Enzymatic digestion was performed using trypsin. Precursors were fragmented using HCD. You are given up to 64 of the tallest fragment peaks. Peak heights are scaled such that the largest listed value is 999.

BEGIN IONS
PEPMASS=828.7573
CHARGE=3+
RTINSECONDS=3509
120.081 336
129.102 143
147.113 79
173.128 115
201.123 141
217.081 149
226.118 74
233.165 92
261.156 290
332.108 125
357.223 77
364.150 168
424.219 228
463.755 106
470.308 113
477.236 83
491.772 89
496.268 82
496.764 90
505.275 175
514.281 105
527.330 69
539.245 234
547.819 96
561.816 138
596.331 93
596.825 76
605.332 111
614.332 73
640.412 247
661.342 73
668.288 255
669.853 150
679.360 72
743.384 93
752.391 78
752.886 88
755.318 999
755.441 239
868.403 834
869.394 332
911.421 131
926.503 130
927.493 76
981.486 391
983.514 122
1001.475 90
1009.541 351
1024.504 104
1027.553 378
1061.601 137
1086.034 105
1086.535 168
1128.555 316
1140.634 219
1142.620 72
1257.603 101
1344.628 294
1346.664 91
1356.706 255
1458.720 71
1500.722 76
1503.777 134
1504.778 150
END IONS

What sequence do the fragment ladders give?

The precursor has m/z 828.7573 and charge 3+, which gives a neutral mass of 2483.250 Da.

y fragments, read from the C-terminus, starting with one water and one proton (19.018):
y1 147.113: +128.095 = K
y2 261.156: +114.043 = N
y3 424.219: +163.063 = Y
y4 539.245: +115.026 = D
y5 668.288: +129.043 = E
y6 755.318: +87.030 = S
y7 868.403: +113.085 = L/I
y8 981.486: +113.083 = L/I
y9 1128.555: +147.069 = F
y10 1257.603: +129.048 = E
y11 1344.628: +87.025 = S
What is left from the last y ion to MH+: 1139.63 = unidentified residues

b series from the N-terminal end, starting value H+ (1.007):
b(n) 357.223: +356.216 = unidentified residues
b(n) 470.308: +113.085 = L/I
b(n) 527.330: +57.022 = G
b(n) 640.412: +113.082 = L/I
b(n) 755.441: +115.029 = D
b(n) 926.503: +171.062 = maybe G + N; order not shown
b(n) 1027.553: +101.050 = T
b(n) 1140.634: +113.081 = L/I
b(n) 1356.706: +216.072 = maybe D + T, or E + S; order not shown
b(n) 1503.777: +147.071 = F

Result: [gap 356.216]LGLD[gap 171.062]TLSEFLLSEDYNK, incomplete where a mass is shown. Any L could be I.

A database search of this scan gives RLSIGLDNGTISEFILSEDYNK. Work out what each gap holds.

Gap 356.216 -> RLS (356.217)
Gap 171.062 -> NG (171.064)
Whole peptide: calculated 2483.254 Da, measured 2483.250.

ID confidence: 99%
Ion assignments:
| m/z | ion |
|---|---|
| 755.318 | y6 |
| 868.403 | y7 |
| 981.486 | y8 |
| 1027.553 | b10 |
| 1009.541 | b10-H2O |
| 120.081 | immonium F |
| 1128.555 | y9 |
| 1344.628 | y11 |
| 261.156 | y2 |
| 1356.706 | b13 |
| 668.288 | y5 |
| 640.412 | b6 |
| 755.441 | b7 |
| 539.245 | y4 |
| 424.219 | y3 |
| 1140.634 | b11 |
| 505.275 | b10-H2O++ |
| 364.150 | internal SEF |
| 669.853 | b13-H2O++ |
| 1504.778 | b14 isotope |
| 217.081 | internal SE |
| 129.102 | y1-H2O |
| 201.123 | internal LS |
| 561.816 | b11-H2O++ |
| 1503.777 | b14 |
| 926.503 | b9 |
| 332.108 | internal SED |
| 173.128 | internal LS-CO |
| 470.308 | b4 |
| 605.332 | b12-H2O++ |
| 463.755 | b9++ |
| 514.281 | b10++ |
| 1257.603 | y10 |
| 743.384 | b14-H2O++ |
| 752.886 | b14++ isotope |
| 477.236 | internal ISEF |
| 147.113 | y1 |
| 752.391 | b14++ |
| 357.223 | b3 |
| 614.332 | b12++ |
| 527.330 | b5 |